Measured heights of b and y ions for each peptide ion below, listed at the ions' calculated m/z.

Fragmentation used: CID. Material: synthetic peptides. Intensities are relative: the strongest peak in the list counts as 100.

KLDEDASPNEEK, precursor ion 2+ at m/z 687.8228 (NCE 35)
(242.186 | 8) <b2+>
(276.155 | 20) <y2+>
(357.213 | 26) <b3+>
(387.685 | 9) <y7++>
(405.198 | 5) <y3+>
(428.706 | 4) <b8++>
(485.727 | 1) <b9++>
(486.256 | 11) <b4+>
(519.241 | 8) <y4+>
(550.249 | 7) <b10++>
(601.283 | 66) <b5+>
(614.770 | 5) <b11++>
(616.294 | 82) <y5+>
(623.775 | 4) <y11++>
(672.320 | 35) <b6+>
(703.326 | 58) <y6+>
(759.352 | 64) <b7+>
(774.363 | 100) <y7+>
(856.405 | 4) <b8+>
(889.390 | 56) <y8+>
(970.448 | 14) <b9+>
(1018.432 | 64) <y9+>
(1099.490 | 70) <b10+>
(1133.459 | 100) <y10+>
(1228.533 | 51) <b11+>
(1246.543 | 88) <y11+>

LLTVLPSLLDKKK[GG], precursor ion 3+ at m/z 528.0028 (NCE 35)
(227.175 | 8) <b2+>
(259.176 | 1) <y3++>
(328.223 | 1) <b3+>
(521.816 | 5) <y8++>
(578.358 | 15) <y9++>
(627.893 | 13) <y10++>
(632.373 | 1) <y4+>
(678.417 | 100) <y11++>
(734.958 | 2) <y12++>

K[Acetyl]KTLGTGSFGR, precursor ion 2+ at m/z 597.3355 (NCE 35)
(232.140 | 3) <y2+>
(299.208 | 49) <b2+>
(341.169 | 2) <y7++>
(379.209 | 3) <y3+>
(400.255 | 14) <b3+>
(448.235 | 1) <y9++>
(466.241 | 5) <y4+>
(512.283 | 12) <y10++>
(513.340 | 14) <b4+>
(523.262 | 11) <y5+>
(570.361 | 31) <b5+>
(624.310 | 12) <y6+>
(671.409 | 6) <b6+>
(681.331 | 52) <y7+>
(728.430 | 1) <b7+>
(794.416 | 41) <y8+>
(815.462 | 2) <b8+>
(895.463 | 100) <y9+>
(962.531 | 3) <b9+>
(1019.552 | 4) <b10+>
(1023.558 | 3) <y10+>

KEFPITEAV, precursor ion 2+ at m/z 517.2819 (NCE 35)
(189.123 | 9) <y2+>
(258.145 | 1) <b2+>
(318.166 | 5) <y3+>
(405.213 | 39) <b3+>
(419.214 | 16) <y4+>
(423.224 | 14) <b7++>
(458.742 | 100) <b8++>
(502.266 | 3) <b4+>
(532.298 | 1) <y5+>
(615.350 | 25) <b5+>
(629.350 | 35) <y6+>
(716.398 | 15) <b6+>
(776.419 | 4) <y7+>
(845.440 | 32) <b7+>
(916.477 | 41) <b8+>

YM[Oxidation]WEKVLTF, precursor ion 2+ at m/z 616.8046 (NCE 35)
(267.134 | 52) <y2+>
(311.106 | 39) <b2+>
(377.665 | 1) <b5++>
(380.218 | 6) <y3+>
(427.199 | 3) <b6++>
(461.755 | 4) <y7++>
(479.286 | 4) <y4+>
(483.741 | 9) <b7++>
(497.185 | 12) <b3+>
(534.265 | 48) <b8++>
(535.273 | 21) <y8++>
(607.381 | 73) <y5+>
(626.228 | 12) <b4+>
(736.424 | 16) <y6+>
(754.323 | 6) <b5+>
(853.391 | 20) <b6+>
(922.503 | 89) <y7+>
(966.475 | 100) <b7+>
(1067.523 | 28) <b8+>
(1069.539 | 2) <y8+>

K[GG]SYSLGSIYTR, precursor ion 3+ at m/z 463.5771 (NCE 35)
(175.119 | 3) <y1+>
(220.119 | 4) <y3++>
(276.167 | 14) <y2+>
(320.177 | 6) <y5++>
(330.177 | 6) <b2+>
(347.182 | 3) <b5++>
(348.687 | 16) <y6++>
(375.693 | 6) <b6++>
(405.229 | 3) <y7++>
(419.209 | 17) <b7++>
(439.230 | 100) <y3+>
(448.745 | 12) <y8++>
(475.751 | 32) <b8++>
(493.241 | 2) <b3+>
(530.277 | 2) <y9++>
(552.314 | 9) <y4+>
(557.282 | 10) <b9++>
(573.793 | 26) <y10++>
(580.273 | 9) <b4+>
(607.806 | 5) <b10++>
(639.346 | 4) <y5+>
(693.357 | 13) <b5+>
(696.367 | 5) <y6+>
(750.378 | 4) <b6+>
(837.410 | 6) <b7+>